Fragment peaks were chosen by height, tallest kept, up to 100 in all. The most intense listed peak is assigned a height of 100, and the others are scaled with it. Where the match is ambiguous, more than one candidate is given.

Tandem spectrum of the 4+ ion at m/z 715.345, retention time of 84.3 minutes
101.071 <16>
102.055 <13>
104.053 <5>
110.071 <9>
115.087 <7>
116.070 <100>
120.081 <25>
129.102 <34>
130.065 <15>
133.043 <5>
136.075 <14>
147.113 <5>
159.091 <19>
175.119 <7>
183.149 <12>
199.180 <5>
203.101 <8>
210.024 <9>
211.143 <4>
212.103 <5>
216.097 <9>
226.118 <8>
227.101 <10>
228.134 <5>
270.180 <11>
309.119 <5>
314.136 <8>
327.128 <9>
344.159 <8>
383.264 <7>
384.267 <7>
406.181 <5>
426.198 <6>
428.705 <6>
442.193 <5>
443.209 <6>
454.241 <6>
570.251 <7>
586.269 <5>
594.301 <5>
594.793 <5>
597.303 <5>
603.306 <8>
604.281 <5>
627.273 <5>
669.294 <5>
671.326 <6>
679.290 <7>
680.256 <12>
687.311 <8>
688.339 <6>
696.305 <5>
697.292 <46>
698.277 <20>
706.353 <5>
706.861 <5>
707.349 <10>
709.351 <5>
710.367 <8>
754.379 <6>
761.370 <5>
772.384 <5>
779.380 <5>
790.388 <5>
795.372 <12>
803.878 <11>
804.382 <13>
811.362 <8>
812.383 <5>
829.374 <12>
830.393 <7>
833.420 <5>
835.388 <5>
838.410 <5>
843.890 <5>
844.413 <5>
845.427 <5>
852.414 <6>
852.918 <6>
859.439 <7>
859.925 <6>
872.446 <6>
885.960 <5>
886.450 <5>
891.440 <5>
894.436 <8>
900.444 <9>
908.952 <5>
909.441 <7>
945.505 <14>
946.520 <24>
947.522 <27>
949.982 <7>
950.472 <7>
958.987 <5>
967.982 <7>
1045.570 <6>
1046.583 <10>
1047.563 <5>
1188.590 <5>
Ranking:
1. QSQVSELKYEGNWGPLVNPESQQGSP (highly likely)
Modified residues: none; Share of listed intensity explained: 36%; Bonds covered: 9 of 25; Neutral mass: 2857.351 Da; Specificity: one end was not made by the enzyme; Residues whose order the peaks leave open: Q1-S2, V4-L7, K8-G14, V17-N18, P19-G24
Fragment matches:
a1: 101.071
Imm-E: 102.055
y1: 116.070
Imm-Y: 136.075
Imm-W: 159.091
y2: 203.101
b2: 216.097
int. PES: 314.136
b3-NH3: 327.128
b3: 344.159
b4-NH3: 426.198
int. PESQ: 442.193
int. WGPL: 454.241
int. PESQQ: 570.251
int. PESQQG: 627.273
b7-H2O: 754.379
b7: 772.384
b14-NH3^2: 795.372
b14^2: 803.878
b14^2 iso1: 804.382
y8-H2O: 811.362
y8: 829.374
b15-NH3^2: 843.890
b15^2: 852.414
b15^2 iso1: 852.918
b16-NH3^2: 900.444
b16^2: 908.952
b17-NH3^2: 949.982

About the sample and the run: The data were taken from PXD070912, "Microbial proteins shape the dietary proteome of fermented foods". Sample details: material: tempeh; extract: SDS lysate, S-Trap tryptic peptides. The digest was prepared with trypsin. Acquisition details: instrument Orbitrap Exploris 480, fragmentation HCD.